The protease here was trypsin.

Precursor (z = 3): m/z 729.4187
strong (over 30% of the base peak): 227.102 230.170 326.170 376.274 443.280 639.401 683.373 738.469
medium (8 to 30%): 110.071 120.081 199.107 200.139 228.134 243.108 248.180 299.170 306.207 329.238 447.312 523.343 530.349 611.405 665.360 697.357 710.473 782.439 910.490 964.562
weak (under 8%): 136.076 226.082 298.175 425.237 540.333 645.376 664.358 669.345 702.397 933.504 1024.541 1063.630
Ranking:
1. [+229.1629]-VNPVVPEVVNQVC[+57.0215]FK[+229.1629] | 0.99
Modifications: a TMT 6/10/11-plex tag on the N-terminus, carbamidomethylation on C13 and a TMT 6/10/11-plex tag on K15 | Formula: C94[13C]8H166N22[15N]2O26S | Calculated mass: 2185.2335 Da | Intensity explained: 81% | Bonds covered: 13 of 14 | Neutral mass: 2185.234 Da | Order taken from the database: P6-E7
Fragment matches:
* 376.27 = y1 +K[+229.1629]
* 523.34 = y2 +F
* 683.37 = y3 +C[+57.0215]
* 782.44 = y4 +V
* 910.49 = y5 +Q
* 1024.54 = y6 +N
* 329.24 = b1 +[+229.1629]-V
* 443.28 = b2 +N
* 540.33 = b3 +P
* 639.40 = b4 +V
* 738.47 = b5 +V
* 964.56 = b7 +PE
* 1063.63 = b8 +V
* 665.36 = y3-H2O
* 611.41 = a4
* 710.47 = a5
* 199.11 = internal PE-CO
* 200.14 = internal QV-CO
* 227.10 = internal PE
* 228.13 = internal QV
* 243.11 = internal NQ
* 326.17 = internal VPE
* 425.24 = internal VVPE
* 120.08 = F immonium
* 230.17 = cleaved tag